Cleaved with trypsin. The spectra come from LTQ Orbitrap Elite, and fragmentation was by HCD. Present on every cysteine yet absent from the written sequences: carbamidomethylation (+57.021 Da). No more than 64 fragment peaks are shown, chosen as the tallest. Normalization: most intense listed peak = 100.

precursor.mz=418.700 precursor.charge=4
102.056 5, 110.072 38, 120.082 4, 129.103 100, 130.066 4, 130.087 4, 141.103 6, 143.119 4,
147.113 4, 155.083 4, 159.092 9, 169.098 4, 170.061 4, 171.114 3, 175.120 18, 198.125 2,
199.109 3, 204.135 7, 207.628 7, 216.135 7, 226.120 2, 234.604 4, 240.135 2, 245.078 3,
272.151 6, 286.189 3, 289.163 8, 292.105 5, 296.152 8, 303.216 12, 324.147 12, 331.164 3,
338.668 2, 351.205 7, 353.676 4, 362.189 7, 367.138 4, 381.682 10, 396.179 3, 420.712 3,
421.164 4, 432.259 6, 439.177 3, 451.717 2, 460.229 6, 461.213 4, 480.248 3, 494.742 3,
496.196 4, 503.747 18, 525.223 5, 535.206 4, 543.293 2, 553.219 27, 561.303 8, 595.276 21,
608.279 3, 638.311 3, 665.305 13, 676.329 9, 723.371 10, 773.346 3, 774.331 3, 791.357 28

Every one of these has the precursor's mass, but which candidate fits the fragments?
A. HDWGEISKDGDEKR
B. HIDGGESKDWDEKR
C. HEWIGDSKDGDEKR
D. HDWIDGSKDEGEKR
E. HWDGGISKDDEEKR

Best fit: E

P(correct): 99%
Fragment annotation:
- imm. E, 102.056
- imm. H, 110.072
- int. GI-28, 143.119
- imm. W, 159.092
- int. GI, 171.114
- y1, 175.120
- int. SK-18, 198.125
- y3-18^2, 207.628
- int. SK, 216.135
- int. DE, 245.078
- y4-18^2, 272.151
- y2-17, 286.189
- a2, 296.152
- y2, 303.216
- b2, 324.147
- int. SKD, 331.164
- y5^2, 338.668
- y6^2, 396.179
- b3-18, 421.164
- y3, 432.259
- b3, 439.177
- y7-17^2, 451.717
- y7^2, 460.229
- y8-18^2, 494.742
- b4, 496.196
- y8^2, 503.747
- a5, 525.223
- b5-18, 535.206
- y4-18, 543.293
- b5, 553.219
- y4, 561.303
- y5, 676.329
- y6-18, 773.346
- y6-17, 774.331
- y6, 791.357
Looks chimeric with: APGFGDNR, 2+, precursor 417.20. Ions: b2 169.098, b3 226.120, y2 289.163, y4 461.213, y5 608.279, y6 665.305